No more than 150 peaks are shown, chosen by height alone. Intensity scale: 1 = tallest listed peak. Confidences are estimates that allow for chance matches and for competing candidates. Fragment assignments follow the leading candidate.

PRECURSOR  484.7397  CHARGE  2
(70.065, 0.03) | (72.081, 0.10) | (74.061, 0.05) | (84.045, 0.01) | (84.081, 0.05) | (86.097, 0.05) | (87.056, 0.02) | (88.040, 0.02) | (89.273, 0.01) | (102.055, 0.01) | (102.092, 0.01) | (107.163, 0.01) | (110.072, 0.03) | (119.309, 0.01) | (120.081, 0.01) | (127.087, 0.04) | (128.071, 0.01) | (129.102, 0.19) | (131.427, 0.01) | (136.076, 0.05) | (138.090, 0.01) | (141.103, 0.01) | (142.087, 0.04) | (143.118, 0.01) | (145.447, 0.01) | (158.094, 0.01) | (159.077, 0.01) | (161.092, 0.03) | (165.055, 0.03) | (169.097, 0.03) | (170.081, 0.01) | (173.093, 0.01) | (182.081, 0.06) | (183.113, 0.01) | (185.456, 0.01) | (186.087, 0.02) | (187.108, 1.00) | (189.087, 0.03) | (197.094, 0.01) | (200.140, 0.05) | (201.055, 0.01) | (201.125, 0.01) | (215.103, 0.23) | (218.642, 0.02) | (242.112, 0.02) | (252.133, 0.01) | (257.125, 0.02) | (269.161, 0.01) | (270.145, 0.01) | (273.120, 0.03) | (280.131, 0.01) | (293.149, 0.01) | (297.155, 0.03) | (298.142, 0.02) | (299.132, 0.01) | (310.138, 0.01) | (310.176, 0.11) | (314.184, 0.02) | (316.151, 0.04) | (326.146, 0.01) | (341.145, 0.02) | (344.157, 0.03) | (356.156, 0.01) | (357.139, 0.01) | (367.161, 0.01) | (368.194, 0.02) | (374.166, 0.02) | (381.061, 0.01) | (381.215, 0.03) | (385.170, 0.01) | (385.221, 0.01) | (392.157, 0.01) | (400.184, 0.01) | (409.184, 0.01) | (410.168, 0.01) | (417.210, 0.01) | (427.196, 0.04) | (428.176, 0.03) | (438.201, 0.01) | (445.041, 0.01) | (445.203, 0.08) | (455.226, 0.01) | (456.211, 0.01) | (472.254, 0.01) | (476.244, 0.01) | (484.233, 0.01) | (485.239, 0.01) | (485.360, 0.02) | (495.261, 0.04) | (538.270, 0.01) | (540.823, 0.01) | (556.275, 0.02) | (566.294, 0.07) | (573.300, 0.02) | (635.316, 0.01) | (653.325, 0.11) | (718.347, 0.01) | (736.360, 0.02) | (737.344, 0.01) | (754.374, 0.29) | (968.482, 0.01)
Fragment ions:
y1: 182.081
y2: 310.176
y3: 381.215
y4: 495.261
y5: 566.294
y6: 653.325
y7: 754.374
b2: 215.103
b3: 316.151
y2-NH3: 293.149
y6-H2O: 635.316
y7-H2O: 736.360
y7-NH3: 737.344
b2-H2O: 197.094
b3-H2O: 298.142
b4-H2O: 385.170
b5-H2O: 456.211
a1: 88.040
a2: 187.108
internal AN-CO: 158.094
internal SA: 159.077
internal TS-CO: 161.092
internal VT-H2O: 183.113
internal AN: 186.087
internal TS: 189.087
internal AK: 200.140
internal VT: 201.125
internal ANA: 257.125
internal SAN: 273.120
internal NAK: 314.184
internal SANA: 344.157
internal TSAN: 374.166
internal ANAK: 385.221
imm V: 72.081
imm T: 74.061
imm K-NH3: 84.081
imm N: 87.056
imm Y: 136.076
Rank 1: DVTSANAKY (99%)
Chemical formula: C41H65N11O16
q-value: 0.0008
Protein match: Bromodomain adjacent to zinc finger domain protein 1A (BAZ1A, Q9NRL2)
Residues: 563-571

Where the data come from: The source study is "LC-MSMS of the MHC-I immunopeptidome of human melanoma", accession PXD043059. Sample from Homo sapiens. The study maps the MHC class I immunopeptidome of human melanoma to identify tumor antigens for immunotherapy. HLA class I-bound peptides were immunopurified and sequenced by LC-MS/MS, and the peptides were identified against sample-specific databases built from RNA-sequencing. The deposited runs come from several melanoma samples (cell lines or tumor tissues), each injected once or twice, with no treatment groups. Experimental condition: extract: MHC class I immunoprecipitated peptides. Enzyme field: none; sample not digested. Tandem mass spectra were obtained on orbitrap.